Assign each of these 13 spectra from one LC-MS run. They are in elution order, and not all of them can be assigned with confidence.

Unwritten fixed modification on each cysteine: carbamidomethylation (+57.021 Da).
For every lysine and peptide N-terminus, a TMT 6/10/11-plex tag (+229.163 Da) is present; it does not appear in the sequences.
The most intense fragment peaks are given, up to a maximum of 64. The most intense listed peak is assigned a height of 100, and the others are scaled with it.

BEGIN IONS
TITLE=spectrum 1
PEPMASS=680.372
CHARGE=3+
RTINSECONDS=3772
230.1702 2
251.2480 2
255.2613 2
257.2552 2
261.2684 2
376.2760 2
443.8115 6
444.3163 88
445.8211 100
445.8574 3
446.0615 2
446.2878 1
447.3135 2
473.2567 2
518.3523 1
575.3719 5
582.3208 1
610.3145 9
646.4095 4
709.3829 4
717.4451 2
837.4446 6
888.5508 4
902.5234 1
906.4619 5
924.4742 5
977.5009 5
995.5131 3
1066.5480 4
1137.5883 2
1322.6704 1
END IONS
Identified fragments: cleaved tag 230.1702 | y1 376.2760 | y2 447.3135 | b2 473.2567 | y3 518.3523 | y4 575.3719 | a3 582.3208 | b3 610.3145 | y5 646.4095 | b4 709.3829 | y6 717.4451 | b5 837.4446 | y8 902.5234 | b6-18 906.4619 | b6 924.4742 | b7-18 977.5009 | b7 995.5131 | b8 1066.5480 | b9 1137.5883 | b11 1322.6704
Call: NEHVQSAAANAAAGAAK (confidence 0.99)
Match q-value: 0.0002 | From protein: Secretory carrier-associated membrane protein (MGAL_10B060579, A0A8B6C9U9) | Position in protein: 328-344

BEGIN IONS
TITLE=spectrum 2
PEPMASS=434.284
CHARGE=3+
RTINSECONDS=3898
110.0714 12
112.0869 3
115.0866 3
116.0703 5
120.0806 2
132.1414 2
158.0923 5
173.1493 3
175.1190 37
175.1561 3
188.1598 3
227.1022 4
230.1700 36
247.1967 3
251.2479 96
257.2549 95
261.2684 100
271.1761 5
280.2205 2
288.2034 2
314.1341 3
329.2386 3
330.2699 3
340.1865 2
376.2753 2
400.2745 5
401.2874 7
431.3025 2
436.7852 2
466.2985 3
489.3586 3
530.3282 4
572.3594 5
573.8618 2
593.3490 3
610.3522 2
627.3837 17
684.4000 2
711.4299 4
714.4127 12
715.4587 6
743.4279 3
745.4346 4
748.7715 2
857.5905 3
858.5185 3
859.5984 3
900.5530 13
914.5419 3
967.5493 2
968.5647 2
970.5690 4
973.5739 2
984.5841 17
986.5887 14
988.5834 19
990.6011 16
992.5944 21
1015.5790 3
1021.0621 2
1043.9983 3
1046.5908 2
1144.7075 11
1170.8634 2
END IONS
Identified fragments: imm R-17 112.0869 | y1-17 158.0923 | y1 175.1190 | cleaved tag 230.1700 | y2-17 271.1761 | y2 288.2034 | y3 401.2874 | y4 530.3282 | y5-17 610.3522 | y5 627.3837 | y6 714.4127 | b4 900.5530
Call: KSPELLR (confidence 0.99)
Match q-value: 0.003

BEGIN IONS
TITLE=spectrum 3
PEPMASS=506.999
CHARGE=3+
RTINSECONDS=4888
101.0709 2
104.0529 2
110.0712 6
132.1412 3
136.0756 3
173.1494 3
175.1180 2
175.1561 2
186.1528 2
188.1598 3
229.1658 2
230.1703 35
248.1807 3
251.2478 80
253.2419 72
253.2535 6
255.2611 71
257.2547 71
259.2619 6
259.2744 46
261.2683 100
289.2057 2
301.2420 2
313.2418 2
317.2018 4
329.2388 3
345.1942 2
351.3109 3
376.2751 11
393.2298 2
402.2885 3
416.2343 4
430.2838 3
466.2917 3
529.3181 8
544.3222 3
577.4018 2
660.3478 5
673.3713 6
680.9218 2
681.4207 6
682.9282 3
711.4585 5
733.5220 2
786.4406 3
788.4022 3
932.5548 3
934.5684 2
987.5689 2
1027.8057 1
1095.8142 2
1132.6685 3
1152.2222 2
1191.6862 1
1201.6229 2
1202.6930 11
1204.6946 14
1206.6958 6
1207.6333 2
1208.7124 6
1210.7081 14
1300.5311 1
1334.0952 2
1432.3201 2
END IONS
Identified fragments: cleaved tag 230.1703 | a1 289.2057 | b1 317.2018 | y1 376.2751 | a2 402.2885 | b2 430.2838 | b3 544.3222 | b4 673.3713 | y2 733.5220 | b5 786.4406
Call: SINELKK (confidence 0.90)
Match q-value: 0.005 | From protein: Alanine--tRNA ligase (MGAL_10B044432, A0A8B6C9A5) | Position in protein: 769-775

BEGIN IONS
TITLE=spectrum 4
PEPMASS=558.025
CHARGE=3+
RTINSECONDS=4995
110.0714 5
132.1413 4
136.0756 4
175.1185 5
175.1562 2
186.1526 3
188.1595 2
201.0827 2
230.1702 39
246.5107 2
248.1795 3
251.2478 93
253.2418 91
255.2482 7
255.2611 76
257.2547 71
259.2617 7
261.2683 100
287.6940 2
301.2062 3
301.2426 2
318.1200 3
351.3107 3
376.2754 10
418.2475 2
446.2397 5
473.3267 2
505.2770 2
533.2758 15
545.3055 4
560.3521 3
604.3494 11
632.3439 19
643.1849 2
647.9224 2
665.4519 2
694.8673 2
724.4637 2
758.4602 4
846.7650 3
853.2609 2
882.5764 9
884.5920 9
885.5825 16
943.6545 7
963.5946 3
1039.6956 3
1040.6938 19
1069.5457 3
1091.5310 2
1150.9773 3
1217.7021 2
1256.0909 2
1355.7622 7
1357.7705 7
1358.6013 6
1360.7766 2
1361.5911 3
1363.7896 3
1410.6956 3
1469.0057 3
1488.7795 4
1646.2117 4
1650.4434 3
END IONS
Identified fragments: cleaved tag 230.1702 | y1 376.2754 | a2 418.2475 | b2 446.2397 | a3 505.2770 | b3 533.2758 | a4 604.3494 | b4 632.3439
Call: SESVPPLKK (confidence 0.90)
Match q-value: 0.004 | From protein: DNA-repair protein XRCC1 (MGAL_10B029532, A0A8B6CU36) | Position in protein: 229-237

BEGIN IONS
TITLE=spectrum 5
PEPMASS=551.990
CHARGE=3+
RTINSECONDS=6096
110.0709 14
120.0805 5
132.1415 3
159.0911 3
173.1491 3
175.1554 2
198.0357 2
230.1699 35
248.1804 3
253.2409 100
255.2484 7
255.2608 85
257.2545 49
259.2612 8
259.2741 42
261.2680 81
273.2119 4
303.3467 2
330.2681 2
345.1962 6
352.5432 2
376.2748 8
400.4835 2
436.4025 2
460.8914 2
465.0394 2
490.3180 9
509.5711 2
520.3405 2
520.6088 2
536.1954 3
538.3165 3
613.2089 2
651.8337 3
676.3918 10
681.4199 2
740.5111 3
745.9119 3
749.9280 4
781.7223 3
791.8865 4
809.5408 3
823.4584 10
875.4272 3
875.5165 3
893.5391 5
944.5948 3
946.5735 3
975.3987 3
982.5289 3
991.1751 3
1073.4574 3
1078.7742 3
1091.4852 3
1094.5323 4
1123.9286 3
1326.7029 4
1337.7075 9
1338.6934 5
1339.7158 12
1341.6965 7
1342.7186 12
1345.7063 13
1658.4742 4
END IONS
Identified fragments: imm F 120.0805 | imm W 159.0911 | cleaved tag 230.1699 | b1 345.1962 | y1 376.2748 | y2 490.3180 | y3 676.3918 | y4 823.4584
Call: DKEFWNK (confidence 0.90)
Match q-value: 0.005 | From protein: Uncharacterized protein (MGAL_10B092277B, A0A8B6DE94) | Position in protein: 11-17

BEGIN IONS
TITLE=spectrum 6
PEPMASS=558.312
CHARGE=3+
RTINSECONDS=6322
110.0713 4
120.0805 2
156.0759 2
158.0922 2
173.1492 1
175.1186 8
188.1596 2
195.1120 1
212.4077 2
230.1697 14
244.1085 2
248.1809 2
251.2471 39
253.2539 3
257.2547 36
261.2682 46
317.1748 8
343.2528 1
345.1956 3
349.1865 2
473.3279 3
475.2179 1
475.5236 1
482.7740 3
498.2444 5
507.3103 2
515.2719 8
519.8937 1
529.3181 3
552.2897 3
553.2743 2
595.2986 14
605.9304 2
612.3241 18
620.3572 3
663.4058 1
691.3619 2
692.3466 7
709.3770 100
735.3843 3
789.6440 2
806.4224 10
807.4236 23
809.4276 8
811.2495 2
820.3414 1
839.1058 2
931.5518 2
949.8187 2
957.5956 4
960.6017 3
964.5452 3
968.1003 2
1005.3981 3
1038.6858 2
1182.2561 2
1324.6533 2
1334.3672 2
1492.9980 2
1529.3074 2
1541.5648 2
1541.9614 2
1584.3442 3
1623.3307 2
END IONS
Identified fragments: imm F 120.0805 | y1-17 158.0922 | y1 175.1186 | cleaved tag 230.1697 | b1 345.1956 | int PPPG 349.1865 | b4(2+) 482.7740 | y4-17 498.2444 | y4 515.2719 | y5-17 595.2986 | y5 612.3241 | int KFD 620.3572 | y6-17 692.3466 | y6 709.3770 | b4 964.5452
Call: DKFDPPPGWR (confidence 0.99)
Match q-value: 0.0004

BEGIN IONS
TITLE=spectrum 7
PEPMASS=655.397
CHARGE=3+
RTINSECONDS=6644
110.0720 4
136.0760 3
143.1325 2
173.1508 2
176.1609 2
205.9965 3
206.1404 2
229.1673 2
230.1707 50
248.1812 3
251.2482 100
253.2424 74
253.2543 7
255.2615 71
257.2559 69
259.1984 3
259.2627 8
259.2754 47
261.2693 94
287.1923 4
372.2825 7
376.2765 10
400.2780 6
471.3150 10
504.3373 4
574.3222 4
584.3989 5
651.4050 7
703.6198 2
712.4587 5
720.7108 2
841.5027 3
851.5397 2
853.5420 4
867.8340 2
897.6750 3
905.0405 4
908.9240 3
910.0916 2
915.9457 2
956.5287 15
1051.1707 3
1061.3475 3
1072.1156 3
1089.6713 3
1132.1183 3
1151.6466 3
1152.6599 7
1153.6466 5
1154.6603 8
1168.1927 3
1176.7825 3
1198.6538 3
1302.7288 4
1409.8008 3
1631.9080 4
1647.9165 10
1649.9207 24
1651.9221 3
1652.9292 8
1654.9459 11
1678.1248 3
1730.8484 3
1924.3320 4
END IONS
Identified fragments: cleaved tag 230.1707 | a1 259.1984 | b1 287.1923 | a2 372.2825 | y1 376.2765 | b2 400.2780 | b3 471.3150 | y2 504.3373 | b4 584.3989 | y3 651.4050 | b5 712.4587 | b6 841.5027 | b7 956.5287
Call: GIALQEDKFQK (confidence 0.90)
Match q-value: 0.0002

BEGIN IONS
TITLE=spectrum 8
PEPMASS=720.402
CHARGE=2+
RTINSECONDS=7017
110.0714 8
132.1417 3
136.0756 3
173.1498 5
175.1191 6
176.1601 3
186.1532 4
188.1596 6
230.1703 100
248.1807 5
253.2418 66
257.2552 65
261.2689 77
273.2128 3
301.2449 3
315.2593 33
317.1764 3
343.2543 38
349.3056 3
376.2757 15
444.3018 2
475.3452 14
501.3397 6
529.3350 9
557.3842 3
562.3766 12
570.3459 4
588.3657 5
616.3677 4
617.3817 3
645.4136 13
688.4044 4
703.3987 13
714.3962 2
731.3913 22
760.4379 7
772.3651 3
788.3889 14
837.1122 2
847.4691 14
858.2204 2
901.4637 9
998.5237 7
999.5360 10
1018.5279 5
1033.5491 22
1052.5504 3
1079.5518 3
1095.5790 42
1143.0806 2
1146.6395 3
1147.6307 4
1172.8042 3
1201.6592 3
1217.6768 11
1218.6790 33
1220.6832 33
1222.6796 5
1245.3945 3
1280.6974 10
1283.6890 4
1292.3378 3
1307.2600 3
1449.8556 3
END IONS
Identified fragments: cleaved tag 230.1703 | a1 315.2593 | b1 343.2543 | y1 376.2757 | y2 475.3452 | a2 501.3397 | b2 529.3350 | y3 562.3766 | a3 588.3657 | b3 616.3677 | y4-64 645.4136 | precursor-64(2+) 688.4044 | a4 703.3987 | b4 731.3913 | y5-64 760.4379 | y6-64 847.4691 | b6-64 901.4637 | y7-64 1033.5491 | y7-18 1079.5518
Call: LWSDM[Oxidation]SVK (confidence 0.99)
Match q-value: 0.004 | From protein: Beta-hexosaminidase (MGAL_10B046843, A0A8B6FAD1) | Position in protein: 499-506

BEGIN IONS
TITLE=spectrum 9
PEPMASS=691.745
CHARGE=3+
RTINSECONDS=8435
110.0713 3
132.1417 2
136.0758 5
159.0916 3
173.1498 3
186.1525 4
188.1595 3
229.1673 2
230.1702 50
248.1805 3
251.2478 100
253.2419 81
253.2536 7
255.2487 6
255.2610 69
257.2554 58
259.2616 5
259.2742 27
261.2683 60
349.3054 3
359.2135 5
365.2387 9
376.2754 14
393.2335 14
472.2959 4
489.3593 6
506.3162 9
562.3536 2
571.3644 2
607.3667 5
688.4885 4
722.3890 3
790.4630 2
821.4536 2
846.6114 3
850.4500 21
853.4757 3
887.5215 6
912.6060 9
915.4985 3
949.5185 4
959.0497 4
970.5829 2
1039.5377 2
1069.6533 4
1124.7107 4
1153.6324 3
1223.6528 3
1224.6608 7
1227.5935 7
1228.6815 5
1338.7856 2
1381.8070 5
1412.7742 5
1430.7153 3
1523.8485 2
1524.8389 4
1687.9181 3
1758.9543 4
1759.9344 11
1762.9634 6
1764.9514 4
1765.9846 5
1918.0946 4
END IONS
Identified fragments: imm Y 136.0758 | cleaved tag 230.1702 | a1 365.2387 | y1 376.2754 | b1 393.2335 | y2 489.3593 | b2 506.3162 | b3 607.3667 | y3 846.6114 | b5 850.4500 | b6 949.5185 | y5 1124.7107
Call: YLTQDVYDKLK (confidence 0.80); YITQDVYDKLK (confidence 0.05)
The sequence fits with Ile and with Leu.

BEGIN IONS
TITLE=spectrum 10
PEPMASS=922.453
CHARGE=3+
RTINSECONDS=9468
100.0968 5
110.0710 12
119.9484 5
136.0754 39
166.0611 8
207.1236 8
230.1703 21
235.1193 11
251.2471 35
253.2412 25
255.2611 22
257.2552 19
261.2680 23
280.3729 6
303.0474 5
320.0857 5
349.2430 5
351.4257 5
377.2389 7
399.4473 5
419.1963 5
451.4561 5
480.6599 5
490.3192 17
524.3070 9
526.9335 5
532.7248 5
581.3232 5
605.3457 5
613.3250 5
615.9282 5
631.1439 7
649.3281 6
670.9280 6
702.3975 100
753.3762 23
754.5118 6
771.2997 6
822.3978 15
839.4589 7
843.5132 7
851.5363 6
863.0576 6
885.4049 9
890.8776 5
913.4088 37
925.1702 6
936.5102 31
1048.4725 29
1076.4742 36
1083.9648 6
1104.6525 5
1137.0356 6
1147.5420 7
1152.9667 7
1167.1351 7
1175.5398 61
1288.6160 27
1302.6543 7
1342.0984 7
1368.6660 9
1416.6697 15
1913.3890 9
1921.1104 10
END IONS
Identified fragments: imm H 110.0710 | imm Y 136.0754 | int PH-28 207.1236 | cleaved tag 230.1703 | int PH 235.1193 | a1 349.2430 | b1 377.2389 | y2 490.3192 | b2 524.3070 | b3 581.3232 | y3 605.3457 | y4 702.3975 | b5 753.3762 | y5 839.4589 | b6 913.4088 | y6 936.5102 | a7 1048.4725 | b7 1076.4742 | a8 1147.5420 | b8 1175.5398 | b9 1288.6160 | b10 1416.6697
Call: FFGGDCYVIQYSYPHPDNK (confidence 0.99)
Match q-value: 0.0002

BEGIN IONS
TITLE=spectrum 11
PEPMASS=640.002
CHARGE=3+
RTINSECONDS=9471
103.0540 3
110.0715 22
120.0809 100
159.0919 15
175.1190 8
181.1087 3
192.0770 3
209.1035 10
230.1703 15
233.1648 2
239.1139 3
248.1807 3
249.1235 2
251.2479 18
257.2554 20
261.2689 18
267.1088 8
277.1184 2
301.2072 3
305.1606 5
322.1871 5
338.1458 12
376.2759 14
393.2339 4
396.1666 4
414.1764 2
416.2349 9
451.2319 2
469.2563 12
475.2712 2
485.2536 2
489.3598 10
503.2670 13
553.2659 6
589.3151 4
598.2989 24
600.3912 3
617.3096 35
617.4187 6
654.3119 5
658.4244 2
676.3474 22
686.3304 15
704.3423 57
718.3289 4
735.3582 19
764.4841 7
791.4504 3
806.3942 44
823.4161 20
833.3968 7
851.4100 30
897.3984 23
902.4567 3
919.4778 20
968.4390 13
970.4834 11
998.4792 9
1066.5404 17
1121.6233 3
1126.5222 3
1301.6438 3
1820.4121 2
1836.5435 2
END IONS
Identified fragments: imm F 120.0809 | imm W 159.0919 | cleaved tag 230.1703 | y1 376.2759 | b1 393.2339 | y2 489.3598 | b2 553.2659 | y3-17 600.3912 | y3 617.4187 | b3 654.3119 | y4 764.4841 | b5 897.3984 | b6 968.4390
Call: YCTQDAWFQIK (confidence 0.99)
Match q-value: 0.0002 | From protein: Delta(3,5)-Delta(2,4)-dienoyl-CoA isomerase, mitochondrial (MGAL_10B055141, A0A8B6EPU1) | Position in protein: 167-177

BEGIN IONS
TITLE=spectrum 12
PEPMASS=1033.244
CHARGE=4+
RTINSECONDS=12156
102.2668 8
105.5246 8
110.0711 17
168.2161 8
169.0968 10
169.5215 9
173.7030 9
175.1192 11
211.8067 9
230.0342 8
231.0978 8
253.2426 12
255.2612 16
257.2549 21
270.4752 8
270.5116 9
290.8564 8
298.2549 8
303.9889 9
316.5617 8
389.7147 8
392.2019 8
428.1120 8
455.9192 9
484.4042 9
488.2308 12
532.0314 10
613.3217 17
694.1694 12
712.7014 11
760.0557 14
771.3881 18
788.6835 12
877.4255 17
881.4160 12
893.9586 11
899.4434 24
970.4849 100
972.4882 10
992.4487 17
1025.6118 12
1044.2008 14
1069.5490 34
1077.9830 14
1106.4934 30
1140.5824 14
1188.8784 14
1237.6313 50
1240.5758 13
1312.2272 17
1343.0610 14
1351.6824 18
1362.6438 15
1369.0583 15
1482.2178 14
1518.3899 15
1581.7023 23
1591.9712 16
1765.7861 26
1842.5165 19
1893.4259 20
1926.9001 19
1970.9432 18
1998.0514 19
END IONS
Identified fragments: imm H 110.0711 | y1 175.1192 | y3-17 392.2019 | y5 613.3217 | y7 771.3881 | b5 877.4255 | y8 899.4434 | y9 970.4849 | b6 992.4487 | y10 1069.5490 | b7 1106.4934 | y11 1140.5824 | y12 1237.6313 | y13 1351.6824 | b13 1765.7861
Call: QQEFDDNMTEIANHIFGDTLTENPAVAQSAFGPHR (confidence 0.90)
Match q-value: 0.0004 | From protein: RIB43A-like with coiled-coils protein 2 (MGAL_10B031858, A0A8B6FBZ7) | Position in protein: 234-268

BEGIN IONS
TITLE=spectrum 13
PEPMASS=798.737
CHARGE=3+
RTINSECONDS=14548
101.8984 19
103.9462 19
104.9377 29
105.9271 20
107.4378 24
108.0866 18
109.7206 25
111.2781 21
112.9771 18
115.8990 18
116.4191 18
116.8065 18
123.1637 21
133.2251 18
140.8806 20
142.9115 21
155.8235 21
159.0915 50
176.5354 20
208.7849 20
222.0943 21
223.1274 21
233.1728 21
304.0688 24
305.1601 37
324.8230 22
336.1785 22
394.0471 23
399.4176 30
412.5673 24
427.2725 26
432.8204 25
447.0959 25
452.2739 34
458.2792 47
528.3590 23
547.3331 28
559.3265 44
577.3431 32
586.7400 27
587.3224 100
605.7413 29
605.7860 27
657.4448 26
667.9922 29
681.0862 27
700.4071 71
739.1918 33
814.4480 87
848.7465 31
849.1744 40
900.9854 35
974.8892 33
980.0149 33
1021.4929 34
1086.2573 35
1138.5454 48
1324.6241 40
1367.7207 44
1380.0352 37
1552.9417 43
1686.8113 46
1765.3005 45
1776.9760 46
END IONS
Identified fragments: imm W 159.0915 | y2-17 305.1601 | b2 458.2792 | a3 559.3265 | y5 577.3431 | b3 587.3224 | b4 700.4071 | b5 814.4480 | y10 1138.5454 | y11 1324.6241
Call: IDEINQQWDSLMDLAAFR (confidence 0.90)
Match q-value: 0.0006

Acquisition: Taxon: Mytilus galloprovincialis. Sample details: run type: fraction series; material: gills; mixed conditions: control, solvent control (acetone) and TDCPP 10 µg/L at 7 and 28 days; extract: high pH reversed-phase peptide fraction; fraction: fraction 6. The protein sample was treated with trypsin for digestion. Measured on LTQ Orbitrap Elite.